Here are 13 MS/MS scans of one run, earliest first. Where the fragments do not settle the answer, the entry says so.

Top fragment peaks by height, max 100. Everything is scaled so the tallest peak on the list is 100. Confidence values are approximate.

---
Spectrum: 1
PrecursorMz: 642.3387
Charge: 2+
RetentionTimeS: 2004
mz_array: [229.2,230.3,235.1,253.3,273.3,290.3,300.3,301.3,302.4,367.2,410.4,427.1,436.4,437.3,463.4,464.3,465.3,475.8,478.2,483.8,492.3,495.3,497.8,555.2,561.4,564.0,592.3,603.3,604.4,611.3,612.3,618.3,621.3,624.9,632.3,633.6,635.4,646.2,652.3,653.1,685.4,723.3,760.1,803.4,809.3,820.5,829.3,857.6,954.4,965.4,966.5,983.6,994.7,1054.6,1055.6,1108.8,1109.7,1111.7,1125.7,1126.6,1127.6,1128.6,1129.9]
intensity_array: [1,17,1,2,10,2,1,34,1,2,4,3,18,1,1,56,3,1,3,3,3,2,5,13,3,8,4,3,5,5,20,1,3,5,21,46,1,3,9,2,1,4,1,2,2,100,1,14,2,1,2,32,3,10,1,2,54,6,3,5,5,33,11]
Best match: [TMT6plex]-AYPAPQHDR (very strong, 99%)
Bonds covered: 8 of 8
Marked peaks:
  820.5 y(7)
  464.3 b(2)
  1109.7 b(8)
  633.6 prec-H2O(2+)
  301.3 b(1)
  983.6 y(8)
  632.3 b(4)
  436.4 a(2)
  857.6 b(6)
  555.2 y(4)
  273.3 a(1)
  652.3 y(5)
  604.4 a(4)
  723.3 y(6)
  410.4 y(3)-NH3
  465.3 b(2) 13C
  492.3 y(8)(2+)
  994.7 b(7)
  427.1 y(3)
  561.4 b(3)
  803.4 y(7)-NH3
  653.1 y(5) 13C

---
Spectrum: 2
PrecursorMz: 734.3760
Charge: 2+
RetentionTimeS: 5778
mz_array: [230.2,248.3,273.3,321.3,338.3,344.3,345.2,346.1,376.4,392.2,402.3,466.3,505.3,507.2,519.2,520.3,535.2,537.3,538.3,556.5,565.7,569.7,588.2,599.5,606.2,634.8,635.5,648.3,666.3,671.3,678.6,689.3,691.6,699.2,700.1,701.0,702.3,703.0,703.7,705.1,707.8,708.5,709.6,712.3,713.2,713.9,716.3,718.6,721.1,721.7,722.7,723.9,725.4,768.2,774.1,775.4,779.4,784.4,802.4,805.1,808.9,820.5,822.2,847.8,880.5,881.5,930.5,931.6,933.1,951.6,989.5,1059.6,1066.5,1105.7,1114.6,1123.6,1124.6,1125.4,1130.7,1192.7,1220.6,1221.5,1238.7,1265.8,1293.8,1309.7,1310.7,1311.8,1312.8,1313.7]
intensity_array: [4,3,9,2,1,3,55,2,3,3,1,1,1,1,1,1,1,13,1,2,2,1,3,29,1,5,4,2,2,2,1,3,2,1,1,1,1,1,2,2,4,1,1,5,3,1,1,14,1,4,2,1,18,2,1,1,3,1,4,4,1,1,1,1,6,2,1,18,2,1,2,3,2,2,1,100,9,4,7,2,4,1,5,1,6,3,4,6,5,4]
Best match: [TMT6plex]-N[Deamidated]GWTLEQAYR (very strong, 98%)
Bonds covered: 9 of 9
Marked peaks:
  1123.6 y(9)
  345.2 b(1)
  725.4 prec-H2O(2+)
  931.6 b(6)
  537.3 y(4)
  1124.6 y(9) 13C
  1130.7 b(8)
  1293.8 b(9)
  880.5 y(7)
  802.4 b(5)
  689.3 b(4)
  1059.6 b(7)
  779.4 y(6)
  588.2 b(3)
  392.2 y(3)-NH3
  666.3 y(5)
  671.3 b(4)-H2O
  1066.5 y(8)
  321.3 y(2)-NH3
  881.5 y(7) 13C
  538.3 y(4) 13C

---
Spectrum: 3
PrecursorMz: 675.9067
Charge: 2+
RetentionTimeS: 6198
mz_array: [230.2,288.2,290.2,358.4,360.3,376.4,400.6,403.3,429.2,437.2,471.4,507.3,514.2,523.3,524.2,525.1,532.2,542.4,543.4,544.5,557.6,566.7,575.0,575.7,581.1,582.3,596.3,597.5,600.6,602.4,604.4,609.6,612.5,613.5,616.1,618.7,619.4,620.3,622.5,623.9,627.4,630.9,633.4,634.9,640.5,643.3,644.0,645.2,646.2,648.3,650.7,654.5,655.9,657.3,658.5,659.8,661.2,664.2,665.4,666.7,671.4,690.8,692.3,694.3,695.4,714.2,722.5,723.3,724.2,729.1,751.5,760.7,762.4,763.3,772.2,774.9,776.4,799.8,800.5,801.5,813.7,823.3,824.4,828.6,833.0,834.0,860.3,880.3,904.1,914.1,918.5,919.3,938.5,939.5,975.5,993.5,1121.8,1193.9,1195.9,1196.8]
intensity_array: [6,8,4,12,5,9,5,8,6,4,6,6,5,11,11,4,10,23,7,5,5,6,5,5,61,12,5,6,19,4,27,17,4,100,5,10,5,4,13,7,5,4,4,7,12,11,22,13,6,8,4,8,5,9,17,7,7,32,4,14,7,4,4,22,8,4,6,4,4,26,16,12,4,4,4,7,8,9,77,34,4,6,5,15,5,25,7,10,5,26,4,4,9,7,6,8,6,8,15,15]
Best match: [TMT6plex]-GALEEVFK[TMT6plex] (moderate, 80%)
Marked peaks:
  604.4 y(3)-H2O
  600.6 b(4)
  751.5 y(4)
  828.6 b(6)
  622.5 y(3)
  358.4 b(2) or y(1)-H2O
  523.3 y(2)
  880.3 y(5)
  376.4 y(1) or y(4)(2+)
  993.5 y(6)
  471.4 b(3)

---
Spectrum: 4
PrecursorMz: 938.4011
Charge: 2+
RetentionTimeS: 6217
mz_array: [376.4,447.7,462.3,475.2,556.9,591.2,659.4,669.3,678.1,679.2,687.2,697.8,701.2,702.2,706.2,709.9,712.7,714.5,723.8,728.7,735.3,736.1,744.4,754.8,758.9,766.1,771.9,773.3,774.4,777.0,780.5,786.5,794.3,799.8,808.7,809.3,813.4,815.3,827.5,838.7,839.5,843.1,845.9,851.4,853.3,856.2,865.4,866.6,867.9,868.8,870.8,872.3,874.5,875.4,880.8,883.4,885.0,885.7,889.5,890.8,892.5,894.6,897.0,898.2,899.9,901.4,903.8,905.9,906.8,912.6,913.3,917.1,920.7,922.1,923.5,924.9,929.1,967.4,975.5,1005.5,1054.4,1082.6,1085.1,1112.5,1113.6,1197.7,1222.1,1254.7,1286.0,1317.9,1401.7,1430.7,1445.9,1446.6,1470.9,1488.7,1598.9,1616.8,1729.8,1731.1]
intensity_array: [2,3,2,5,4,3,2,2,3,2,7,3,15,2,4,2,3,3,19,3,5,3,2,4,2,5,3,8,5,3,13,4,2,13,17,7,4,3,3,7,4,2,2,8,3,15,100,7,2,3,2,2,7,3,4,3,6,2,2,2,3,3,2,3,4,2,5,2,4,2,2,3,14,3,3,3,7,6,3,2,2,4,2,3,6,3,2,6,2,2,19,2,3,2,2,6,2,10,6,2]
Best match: [TMT6plex]-MTEDM[Oxidation]NDDGFSQIQ (strong, 90%)
Bonds covered: 10 of 13
Marked peaks:
  1401.7 b(10)
  1616.8 b(12)
  1729.8 b(13)
  1488.7 b(11)
  1254.7 b(9)
  967.4 b(6)
  1082.6 b(7)
  892.5 y(8)-NH3
  853.3 b(5)
  1197.7 b(8)
  1598.9 b(12)-H2O
  1005.5 y(9)-H2O
  462.3 b(2)

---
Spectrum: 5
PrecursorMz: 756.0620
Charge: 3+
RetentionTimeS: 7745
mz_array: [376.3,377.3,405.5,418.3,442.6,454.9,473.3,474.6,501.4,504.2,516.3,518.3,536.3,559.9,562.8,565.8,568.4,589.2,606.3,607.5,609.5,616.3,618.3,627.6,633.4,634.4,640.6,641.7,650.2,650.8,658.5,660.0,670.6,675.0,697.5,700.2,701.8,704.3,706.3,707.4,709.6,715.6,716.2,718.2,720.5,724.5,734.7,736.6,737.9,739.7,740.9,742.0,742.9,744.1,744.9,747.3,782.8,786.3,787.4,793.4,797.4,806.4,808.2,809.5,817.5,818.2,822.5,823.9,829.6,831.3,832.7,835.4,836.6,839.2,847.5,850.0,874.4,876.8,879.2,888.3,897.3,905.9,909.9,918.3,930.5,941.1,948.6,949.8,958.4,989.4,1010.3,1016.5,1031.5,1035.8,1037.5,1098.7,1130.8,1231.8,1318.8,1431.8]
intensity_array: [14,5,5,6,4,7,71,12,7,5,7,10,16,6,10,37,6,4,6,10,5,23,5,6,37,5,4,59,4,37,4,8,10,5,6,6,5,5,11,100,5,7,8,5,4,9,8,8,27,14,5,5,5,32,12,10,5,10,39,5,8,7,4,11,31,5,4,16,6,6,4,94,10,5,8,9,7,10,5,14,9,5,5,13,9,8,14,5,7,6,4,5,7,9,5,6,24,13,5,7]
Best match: [TMT6plex]-ADELEPFVTSLN[Deamidated]SC[Carbamidomethyl]PK[TMT6plex] (very strong, 98%)
Bonds covered: 11 of 15
Marked peaks:
  707.4 b(11)-H2O(2+)
  835.4 y(5)
  473.3 y(2)
  787.4 b(5)
  633.4 y(3)
  650.8 b(10)-H2O(2+)
  565.8 b(8)(2+)
  817.5 b(13)(2+)
  616.3 b(9)(2+) or y(3)-NH3
  888.3 b(14)-H2O(2+)
  948.6 y(6)
  376.3 y(1)
  607.5 b(9)-H2O(2+)
  518.3 y(7)(2+)
  930.5 y(6)-H2O
  897.3 b(14)(2+)
  716.2 b(11)(2+)
  660.0 b(10)(2+)
  1031.5 b(7)
  1431.8 b(11)
  418.3 y(5)(2+)
  1318.8 b(10)
  618.3 y(9)(2+)
  377.3 y(1) 13C
  634.4 y(3) 13C
  720.5 y(4)
  658.5 b(4)

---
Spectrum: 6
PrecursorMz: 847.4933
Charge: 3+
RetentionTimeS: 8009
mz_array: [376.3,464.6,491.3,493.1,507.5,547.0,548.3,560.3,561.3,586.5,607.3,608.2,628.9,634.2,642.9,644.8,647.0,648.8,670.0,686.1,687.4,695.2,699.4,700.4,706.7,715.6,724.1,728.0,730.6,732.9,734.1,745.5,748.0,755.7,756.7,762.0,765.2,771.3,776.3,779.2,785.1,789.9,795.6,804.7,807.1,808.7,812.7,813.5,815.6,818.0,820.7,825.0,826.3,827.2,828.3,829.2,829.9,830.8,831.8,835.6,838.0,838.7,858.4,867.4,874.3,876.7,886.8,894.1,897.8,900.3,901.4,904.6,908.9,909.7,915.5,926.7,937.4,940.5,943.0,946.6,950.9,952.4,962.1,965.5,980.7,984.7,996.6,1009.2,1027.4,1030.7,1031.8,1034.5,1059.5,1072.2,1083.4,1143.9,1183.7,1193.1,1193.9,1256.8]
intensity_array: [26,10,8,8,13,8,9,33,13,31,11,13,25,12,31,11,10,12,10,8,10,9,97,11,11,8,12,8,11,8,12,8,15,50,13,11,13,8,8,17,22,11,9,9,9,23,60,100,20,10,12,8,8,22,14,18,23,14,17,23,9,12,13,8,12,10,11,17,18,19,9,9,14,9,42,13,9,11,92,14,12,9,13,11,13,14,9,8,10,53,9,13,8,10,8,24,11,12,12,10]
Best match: [TMT6plex]-DLK[TMT6plex]LENILLN[Deamidated]GSYTMK[TMT6plex] (very strong, 99%)
Bonds covered: 9 of 15
Marked peaks:
  813.5 b(10)(2+)
  699.4 b(8)(2+)
  1030.7 y(7)
  755.7 b(9)(2+)
  915.5 y(6)
  586.5 b(6)(2+)
  642.9 b(7)(2+)
  376.3 y(1)
  628.9 y(9)(2+)
  815.6 b(3)
  858.4 y(5)
  1256.8 y(9)
  1031.8 y(7) 13C
  807.1 y(12)(2+)
  1083.4 b(15)(2+)

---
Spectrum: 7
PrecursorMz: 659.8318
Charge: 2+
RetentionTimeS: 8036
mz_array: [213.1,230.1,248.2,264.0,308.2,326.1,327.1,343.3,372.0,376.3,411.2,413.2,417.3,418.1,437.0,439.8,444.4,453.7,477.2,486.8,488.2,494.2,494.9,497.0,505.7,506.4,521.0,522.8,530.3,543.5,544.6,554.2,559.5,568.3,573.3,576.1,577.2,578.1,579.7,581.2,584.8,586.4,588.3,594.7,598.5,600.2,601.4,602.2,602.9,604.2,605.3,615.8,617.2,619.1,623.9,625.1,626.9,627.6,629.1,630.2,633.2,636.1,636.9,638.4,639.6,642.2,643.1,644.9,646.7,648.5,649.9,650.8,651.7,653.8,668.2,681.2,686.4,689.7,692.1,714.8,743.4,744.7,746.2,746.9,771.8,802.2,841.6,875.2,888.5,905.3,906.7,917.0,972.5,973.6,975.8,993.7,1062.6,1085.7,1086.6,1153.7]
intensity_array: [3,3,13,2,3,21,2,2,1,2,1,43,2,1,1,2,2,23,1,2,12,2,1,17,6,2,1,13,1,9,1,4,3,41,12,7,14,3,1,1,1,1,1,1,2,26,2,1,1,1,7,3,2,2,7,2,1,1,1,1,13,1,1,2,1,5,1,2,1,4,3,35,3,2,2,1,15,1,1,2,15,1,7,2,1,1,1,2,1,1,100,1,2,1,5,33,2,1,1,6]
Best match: [TMT6plex]-ITELGYSC[Carbamidomethyl]F (very strong, 99%)
Bonds covered: 8 of 8
Marked peaks:
  906.7 b(6)
  413.2 y(3)
  650.8 prec-H2O(2+)
  993.7 b(7)
  326.1 y(2)
  686.4 b(4)
  743.4 b(5)
  633.2 y(5)
  573.3 b(3)
  576.1 y(4)
  746.2 y(6)
  1153.7 b(8)
  343.3 b(1)
  875.2 y(7)
  444.4 b(2)

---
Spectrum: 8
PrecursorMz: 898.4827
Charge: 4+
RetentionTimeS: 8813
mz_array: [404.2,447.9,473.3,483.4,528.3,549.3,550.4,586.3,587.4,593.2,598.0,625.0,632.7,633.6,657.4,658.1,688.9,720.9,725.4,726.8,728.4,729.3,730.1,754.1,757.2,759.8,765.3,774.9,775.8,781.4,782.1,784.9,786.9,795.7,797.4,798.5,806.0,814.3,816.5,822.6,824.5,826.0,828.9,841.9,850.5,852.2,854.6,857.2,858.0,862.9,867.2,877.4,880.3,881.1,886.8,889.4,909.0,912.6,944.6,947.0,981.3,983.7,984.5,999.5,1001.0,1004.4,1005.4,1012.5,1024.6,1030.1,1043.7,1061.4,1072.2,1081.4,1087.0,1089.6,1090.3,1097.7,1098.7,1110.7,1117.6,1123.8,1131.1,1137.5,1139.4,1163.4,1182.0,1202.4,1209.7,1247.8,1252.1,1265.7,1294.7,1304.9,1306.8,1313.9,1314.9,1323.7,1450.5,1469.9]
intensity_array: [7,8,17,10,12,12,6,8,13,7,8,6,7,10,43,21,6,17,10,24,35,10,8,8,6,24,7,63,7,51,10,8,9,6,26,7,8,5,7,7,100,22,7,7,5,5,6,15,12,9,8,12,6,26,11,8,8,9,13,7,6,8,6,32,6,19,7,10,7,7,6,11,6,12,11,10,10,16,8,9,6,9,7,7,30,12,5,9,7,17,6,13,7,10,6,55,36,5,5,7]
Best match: [TMT6plex]-VAQPTVSANPAPSASEGVEVGVPVIFEPGALGASR isolated at M+1 (strong, 90%)
Bonds covered: 12 of 34
Marked peaks:
  1313.9 y(13)
  657.4 y(13)(2+)
  1314.9 y(13) 13C
  728.4 y(8)
  1139.4 b(22)(2+)
  1004.4 y(10)
  1097.7 b(9)
  1265.7 b(11)
  1163.4 y(24)(2+)
  528.3 b(3)
  1061.4 b(20)(2+)
  729.3 y(8) 13C
  1089.6 b(21)(2+)
  912.6 b(7)
  1098.7 b(9) 13C
  983.7 b(8)
  1469.9 y(15)
  1005.4 y(10) 13C
  947.0 b(18)(2+)
  1117.6 y(11)
  984.5 b(8) 13C

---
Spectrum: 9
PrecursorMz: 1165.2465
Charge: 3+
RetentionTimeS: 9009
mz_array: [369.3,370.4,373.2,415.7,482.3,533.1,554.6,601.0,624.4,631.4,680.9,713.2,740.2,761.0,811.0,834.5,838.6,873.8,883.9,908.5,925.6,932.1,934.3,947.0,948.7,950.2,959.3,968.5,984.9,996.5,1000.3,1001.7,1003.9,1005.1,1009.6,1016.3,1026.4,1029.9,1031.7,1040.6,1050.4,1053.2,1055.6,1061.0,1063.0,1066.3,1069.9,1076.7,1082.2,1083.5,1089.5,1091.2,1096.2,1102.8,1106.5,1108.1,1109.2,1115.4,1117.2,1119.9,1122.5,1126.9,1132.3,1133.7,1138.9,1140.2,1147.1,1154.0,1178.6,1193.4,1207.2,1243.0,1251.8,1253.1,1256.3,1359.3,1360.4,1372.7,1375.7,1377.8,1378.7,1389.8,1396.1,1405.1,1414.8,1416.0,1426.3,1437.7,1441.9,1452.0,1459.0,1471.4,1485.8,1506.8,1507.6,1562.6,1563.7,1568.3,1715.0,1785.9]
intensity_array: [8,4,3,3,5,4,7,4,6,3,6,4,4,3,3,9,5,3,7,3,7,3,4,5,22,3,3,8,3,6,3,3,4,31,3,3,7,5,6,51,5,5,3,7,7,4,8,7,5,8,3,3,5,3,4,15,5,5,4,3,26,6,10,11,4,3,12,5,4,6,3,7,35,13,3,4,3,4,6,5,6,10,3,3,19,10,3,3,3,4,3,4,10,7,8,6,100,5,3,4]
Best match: [TMT6plex]-VN[Deamidated]HDAIDLAQAEC[Carbamidomethyl]VELAYPASWADAALPPR (weak, 50%) or [TMT6plex]-VNHDAIDLAQ[Deamidated]AEC[Carbamidomethyl]VELAYPASWADAALPPR (weak, 40%)
These differ only in where the modification sits.
Marked peaks for the leading candidate:
  1563.7 b(27)(2+)
  1040.6 b(17)(2+)
  1251.8 y(12)
  1005.1 b(16)(2+)
  1122.5 b(18)(2+)
  948.7 b(15)(2+)
  1414.8 y(13)
  1416.0 y(13) 13C
  1485.8 y(14)
  834.5 b(13)(2+)
  1507.6 b(12)
  1083.5 y(10)
  369.3 y(3)
  1506.8 b(26)(2+)
  996.5 y(9)
  624.4 y(6)
  1378.7 b(11)
  482.3 y(4)
  1471.4 b(25)(2+)

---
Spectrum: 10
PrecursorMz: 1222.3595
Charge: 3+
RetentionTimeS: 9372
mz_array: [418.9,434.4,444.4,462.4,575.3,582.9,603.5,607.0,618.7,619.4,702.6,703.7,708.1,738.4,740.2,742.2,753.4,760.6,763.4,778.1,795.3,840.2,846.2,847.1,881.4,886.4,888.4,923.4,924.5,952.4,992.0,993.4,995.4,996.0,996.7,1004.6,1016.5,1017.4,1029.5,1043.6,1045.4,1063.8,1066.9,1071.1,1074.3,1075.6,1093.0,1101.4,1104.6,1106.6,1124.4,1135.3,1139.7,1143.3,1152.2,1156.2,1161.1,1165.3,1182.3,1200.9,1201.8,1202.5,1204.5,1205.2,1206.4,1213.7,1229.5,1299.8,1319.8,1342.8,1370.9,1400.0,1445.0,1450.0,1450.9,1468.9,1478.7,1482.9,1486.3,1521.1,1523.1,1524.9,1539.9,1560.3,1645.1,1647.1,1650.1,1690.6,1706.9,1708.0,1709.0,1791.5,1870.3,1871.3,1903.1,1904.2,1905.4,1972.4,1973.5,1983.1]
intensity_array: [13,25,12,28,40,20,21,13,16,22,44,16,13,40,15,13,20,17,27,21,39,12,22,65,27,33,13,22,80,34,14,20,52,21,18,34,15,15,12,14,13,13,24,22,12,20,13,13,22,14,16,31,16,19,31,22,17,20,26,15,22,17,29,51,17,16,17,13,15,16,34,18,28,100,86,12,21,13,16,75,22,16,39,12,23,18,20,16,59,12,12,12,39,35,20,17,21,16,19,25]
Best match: [TMT6plex]-AAAAPMPLPDASVVLGAPIPAGPAPTAEQAAIAAK[TMT6plex] isolated at M+1 (moderate, 65%)
Marked peaks:
  1521.1 b(14)
  847.1 y(16)(2+)
  702.6 y(5)
  1370.9 y(12)
  952.4 y(18)(2+)
  881.4 b(17)(2+)
  1645.1 b(34)(2+)
  1903.1 y(18)
  1973.5 b(19) 13C
  1647.1 y(33)(2+)
  1904.2 y(18) 13C
  703.7 y(5) 13C
  1972.4 b(19)
  1524.9 y(14)
  1016.5 y(20)(2+)
  1299.8 y(11)

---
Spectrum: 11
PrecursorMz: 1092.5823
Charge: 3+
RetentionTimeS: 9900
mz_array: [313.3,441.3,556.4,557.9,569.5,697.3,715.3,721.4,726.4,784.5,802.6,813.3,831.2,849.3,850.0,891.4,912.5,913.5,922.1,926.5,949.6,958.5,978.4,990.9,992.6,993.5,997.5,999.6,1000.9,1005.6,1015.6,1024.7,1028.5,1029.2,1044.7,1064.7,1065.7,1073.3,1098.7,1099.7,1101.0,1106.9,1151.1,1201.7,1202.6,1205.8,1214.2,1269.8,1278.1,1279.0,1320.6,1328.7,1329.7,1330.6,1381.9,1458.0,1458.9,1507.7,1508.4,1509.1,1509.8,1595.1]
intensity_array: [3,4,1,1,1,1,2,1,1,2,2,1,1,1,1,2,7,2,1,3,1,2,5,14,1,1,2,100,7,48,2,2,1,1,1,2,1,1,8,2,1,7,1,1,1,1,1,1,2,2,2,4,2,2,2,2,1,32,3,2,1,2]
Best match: [TMT6plex]-VNPDASVWPSVGGVWAFGGVSGAQTK[TMT6plex]PF (strong, 90%)
Bonds covered: 8 of 27
Marked peaks:
  999.6 b(17)(2+)
  1005.6 b(26)(3+)
  1507.7 b(26)(2+)
  990.9 b(17)-H2O(2+)
  1098.7 b(8)
  912.5 b(7)
  1106.9 b(20)(2+)
  1328.7 b(25)(2+)
  926.5 b(16)(2+)
  1099.7 b(8) 13C
  1381.9 b(11)
  1064.7 y(8)
  913.5 b(7) 13C
  1065.7 y(8) 13C

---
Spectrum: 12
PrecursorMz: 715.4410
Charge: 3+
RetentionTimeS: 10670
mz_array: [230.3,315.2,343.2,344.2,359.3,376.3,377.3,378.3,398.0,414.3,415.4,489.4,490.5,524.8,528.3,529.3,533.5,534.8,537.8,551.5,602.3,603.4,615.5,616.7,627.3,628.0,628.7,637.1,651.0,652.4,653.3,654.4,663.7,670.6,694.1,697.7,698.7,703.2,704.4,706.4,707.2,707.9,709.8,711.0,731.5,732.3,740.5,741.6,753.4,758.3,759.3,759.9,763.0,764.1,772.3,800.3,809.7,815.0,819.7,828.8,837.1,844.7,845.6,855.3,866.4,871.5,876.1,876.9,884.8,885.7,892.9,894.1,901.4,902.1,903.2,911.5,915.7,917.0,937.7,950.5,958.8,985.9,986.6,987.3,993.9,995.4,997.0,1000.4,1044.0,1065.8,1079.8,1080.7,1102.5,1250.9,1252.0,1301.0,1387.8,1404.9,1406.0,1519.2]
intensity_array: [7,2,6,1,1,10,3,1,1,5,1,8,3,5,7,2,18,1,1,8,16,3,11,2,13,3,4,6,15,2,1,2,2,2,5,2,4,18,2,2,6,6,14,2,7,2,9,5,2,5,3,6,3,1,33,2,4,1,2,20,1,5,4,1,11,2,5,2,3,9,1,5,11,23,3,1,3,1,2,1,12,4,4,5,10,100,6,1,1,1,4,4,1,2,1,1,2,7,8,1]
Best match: none found

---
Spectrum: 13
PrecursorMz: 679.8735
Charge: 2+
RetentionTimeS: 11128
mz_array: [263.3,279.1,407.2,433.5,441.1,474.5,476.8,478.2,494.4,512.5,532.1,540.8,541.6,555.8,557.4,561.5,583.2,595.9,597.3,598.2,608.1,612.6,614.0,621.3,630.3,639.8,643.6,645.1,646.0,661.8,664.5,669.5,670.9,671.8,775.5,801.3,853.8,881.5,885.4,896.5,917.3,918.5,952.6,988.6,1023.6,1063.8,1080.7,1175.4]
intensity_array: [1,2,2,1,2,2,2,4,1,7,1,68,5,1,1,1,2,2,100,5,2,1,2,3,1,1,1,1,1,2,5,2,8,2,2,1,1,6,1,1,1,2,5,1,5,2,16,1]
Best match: [TMT6plex]-IMFPYAAGLF (strong, 90%)
Bonds covered: 5 of 9
Marked peaks:
  1080.7 b(8)
  670.9 prec-H2O(2+)
  881.5 b(5)
  1023.6 b(7)
  952.6 b(6)
  478.2 y(5)
  621.3 b(3)

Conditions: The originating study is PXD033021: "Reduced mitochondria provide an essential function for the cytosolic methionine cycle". The sample comes from Paratrimastix pyriformis. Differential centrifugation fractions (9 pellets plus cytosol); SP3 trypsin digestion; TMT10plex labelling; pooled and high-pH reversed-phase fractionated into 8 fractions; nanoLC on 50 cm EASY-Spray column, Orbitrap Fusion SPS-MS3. Proteins were subjected to digestion with trypsin. Run on Orbitrap Fusion, fragmented with CID. Fragment masses are of low resolution, good to about 0.5 m/z.